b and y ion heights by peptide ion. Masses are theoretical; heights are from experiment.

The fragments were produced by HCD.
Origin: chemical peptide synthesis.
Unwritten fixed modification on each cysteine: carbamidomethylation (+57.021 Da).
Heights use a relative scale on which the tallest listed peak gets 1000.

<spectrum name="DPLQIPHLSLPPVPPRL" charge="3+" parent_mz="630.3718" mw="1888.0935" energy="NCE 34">
<m_z>388.245 775.482 678.430 482.309 454.230 213.087 339.719 326.171 975.599 567.314 661.901 501.274 581.377 401.216 132.102 241.658 613.374 1114.625 457.758 1001.541 1088.683 801.425 888.567 839.014 385.256 718.443 914.509 1322.794 557.816 606.343 664.366 782.472 1225.742 288.203</m_z>
<int>1000 800 710 590 210 200 170 160 140 130 110 100 100 90 70 70 70 70 60 60 60 50 50 40 30 30 30 30 20 20 20 20 20 10</int>
<annotation>"y7^2+" "y7" "y6" "y4" "b4" "b2" "y6^2+" "b3" "y9" "b5" "y12^2+" "b9^2+" "y5" "b7^2+" "y1" "y4^2+" "y11^2+" "b10" "b8^2+" "b9" "y10" "b7" "y8" "y15^2+" "y3" "y13^2+" "b8" "y12" "b10^2+" "b11^2+" "b6" "y14^2+" "y11" "y2"</annotation>
</spectrum>

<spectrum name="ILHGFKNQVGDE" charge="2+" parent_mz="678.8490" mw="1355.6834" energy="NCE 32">
<m_z>565.765 364.234 993.464 263.087 1130.522 148.060 938.521 469.764 622.307 605.322 227.175 320.109 419.177 519.298 568.324 789.374 421.256</m_z>
<int>1000 360 340 160 150 140 100 90 90 80 70 70 70 70 60 60 50</int>
<annotation>"y10^2+" "b3" "y9" "y2" "y10" "y1" "b8" "b8^2+" "y11^2+" "b11^2+" "b2" "y3" "y4" "b9^2+" "b5" "y7" "b4"</annotation>
</spectrum>

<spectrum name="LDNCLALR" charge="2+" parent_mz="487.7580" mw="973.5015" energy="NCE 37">
<m_z>861.425 746.398 359.240 472.324 175.119 632.355 229.118 288.203 343.161 503.192 316.681</m_z>
<int>1000 980 660 540 460 440 240 220 70 40 30</int>
<annotation>"y7" "y6" "y3" "y4" "y1" "y5" "b2" "y2" "b3" "b4" "y5^2+"</annotation>
</spectrum>